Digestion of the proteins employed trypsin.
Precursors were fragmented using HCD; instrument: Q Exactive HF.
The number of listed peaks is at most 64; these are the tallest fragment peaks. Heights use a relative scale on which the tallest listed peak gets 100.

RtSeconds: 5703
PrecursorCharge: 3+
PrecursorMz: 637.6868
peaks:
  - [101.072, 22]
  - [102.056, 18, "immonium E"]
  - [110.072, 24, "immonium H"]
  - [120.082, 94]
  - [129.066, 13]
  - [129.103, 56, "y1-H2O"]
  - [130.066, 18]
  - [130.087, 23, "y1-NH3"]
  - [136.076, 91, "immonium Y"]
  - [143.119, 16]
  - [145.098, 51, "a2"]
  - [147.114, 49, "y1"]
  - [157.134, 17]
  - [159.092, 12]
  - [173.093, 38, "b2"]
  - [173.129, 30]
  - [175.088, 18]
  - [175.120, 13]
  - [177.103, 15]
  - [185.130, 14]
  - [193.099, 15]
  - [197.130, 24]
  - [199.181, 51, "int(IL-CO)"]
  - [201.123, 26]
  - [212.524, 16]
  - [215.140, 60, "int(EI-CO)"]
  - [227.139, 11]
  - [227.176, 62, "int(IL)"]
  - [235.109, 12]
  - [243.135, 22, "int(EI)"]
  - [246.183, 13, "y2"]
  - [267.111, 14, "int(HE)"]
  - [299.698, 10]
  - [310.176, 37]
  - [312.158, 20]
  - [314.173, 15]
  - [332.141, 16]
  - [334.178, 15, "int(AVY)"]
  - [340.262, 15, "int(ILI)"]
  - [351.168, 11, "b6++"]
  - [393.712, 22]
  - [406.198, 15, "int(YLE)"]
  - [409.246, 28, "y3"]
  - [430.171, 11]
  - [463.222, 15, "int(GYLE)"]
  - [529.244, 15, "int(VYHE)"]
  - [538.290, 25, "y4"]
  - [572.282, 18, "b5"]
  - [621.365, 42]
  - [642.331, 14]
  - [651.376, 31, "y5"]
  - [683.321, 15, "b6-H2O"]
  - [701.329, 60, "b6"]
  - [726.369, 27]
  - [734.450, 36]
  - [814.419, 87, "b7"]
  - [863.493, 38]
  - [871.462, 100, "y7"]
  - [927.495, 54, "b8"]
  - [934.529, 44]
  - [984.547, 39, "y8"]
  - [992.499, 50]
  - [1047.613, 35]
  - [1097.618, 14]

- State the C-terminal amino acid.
  Lysine, written K.

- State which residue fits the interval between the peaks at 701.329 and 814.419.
  Spacing 113.090 -> leucine or isoleucine (L/I), residue mass 113.084.

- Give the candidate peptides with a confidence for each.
  #1 TAVYHEILIGYLEYVK | high, 99%

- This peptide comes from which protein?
  Histone acetyltransferase p300 (EP300, Q09472), residues 1411 to 1426 (not unique: other genes encoding it, 1).